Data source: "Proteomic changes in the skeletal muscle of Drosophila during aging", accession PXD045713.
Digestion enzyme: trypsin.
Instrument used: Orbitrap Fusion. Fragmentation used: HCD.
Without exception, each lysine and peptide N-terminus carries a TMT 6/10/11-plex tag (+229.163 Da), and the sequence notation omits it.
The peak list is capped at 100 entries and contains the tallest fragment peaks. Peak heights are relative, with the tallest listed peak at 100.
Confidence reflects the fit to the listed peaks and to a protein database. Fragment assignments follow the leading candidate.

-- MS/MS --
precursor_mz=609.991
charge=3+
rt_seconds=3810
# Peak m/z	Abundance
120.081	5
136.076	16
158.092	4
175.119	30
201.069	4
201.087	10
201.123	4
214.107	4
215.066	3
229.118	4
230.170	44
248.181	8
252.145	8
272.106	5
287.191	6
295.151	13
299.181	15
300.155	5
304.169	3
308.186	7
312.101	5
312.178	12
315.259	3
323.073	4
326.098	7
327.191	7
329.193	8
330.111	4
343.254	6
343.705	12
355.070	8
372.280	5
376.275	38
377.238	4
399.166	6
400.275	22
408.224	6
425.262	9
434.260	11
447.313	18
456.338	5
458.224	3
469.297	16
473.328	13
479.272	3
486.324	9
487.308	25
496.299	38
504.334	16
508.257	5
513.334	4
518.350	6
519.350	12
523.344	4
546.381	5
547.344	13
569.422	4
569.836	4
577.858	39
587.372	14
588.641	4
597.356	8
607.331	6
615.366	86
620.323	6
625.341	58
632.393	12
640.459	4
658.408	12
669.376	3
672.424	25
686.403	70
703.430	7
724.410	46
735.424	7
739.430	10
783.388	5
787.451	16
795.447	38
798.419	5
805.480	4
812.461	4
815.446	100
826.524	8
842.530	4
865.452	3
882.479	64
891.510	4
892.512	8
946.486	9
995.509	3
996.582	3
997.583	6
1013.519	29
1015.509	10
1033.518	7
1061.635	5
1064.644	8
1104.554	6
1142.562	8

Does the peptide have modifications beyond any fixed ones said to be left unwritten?
None to report.

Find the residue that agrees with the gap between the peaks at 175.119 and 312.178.
The separation is 137.059, consistent with histidine (H) at residue mass 137.059.

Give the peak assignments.
175.119 y1 +R | 312.178 y2 +H | 425.262 y3 +I | 496.299 y4 +A | 625.341 y5 +E | 724.410 y6 +V | 795.447 y7 +A | 882.479 y8 +S | 1013.519 y9 +M | 1142.562 y10 +E | 287.191 b1 +G | 400.275 b2 +L | 487.308 b3 +S | 615.366 b4 +Q | 686.403 b5 +A | 815.446 b6 +E | 946.486 b7 +M | 1033.518 b8 +S | 1104.554 b9 +A | 158.092 y1-17 | 295.151 y2-17 | 479.272 y4-17 | 607.331 y5-18 | 304.169 y5-18^2+ | 865.452 y8-17 | 995.509 y9-18 | 469.297 b3-18 | 597.356 b4-18 | 669.376 b5-17 | 798.419 b6-17 | 1015.509 b8-18 | 372.280 a2 | 587.372 a4 | 658.408 a5 | 787.451 a6 | 201.087 internal AE | 201.123 internal LS | 229.118 internal VE | 300.155 internal AVE | 230.170 tag ion

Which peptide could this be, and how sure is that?
GLSQAEMSAVEAIHR
Estimated probability: 0.99

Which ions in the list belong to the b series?
b1, b2, b3, b4, b5, b6, b7, b8 and b9.

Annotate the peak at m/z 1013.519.
m/z 1013.519: y9, the last 9 residues (MSAVEAIHR), charge 1+.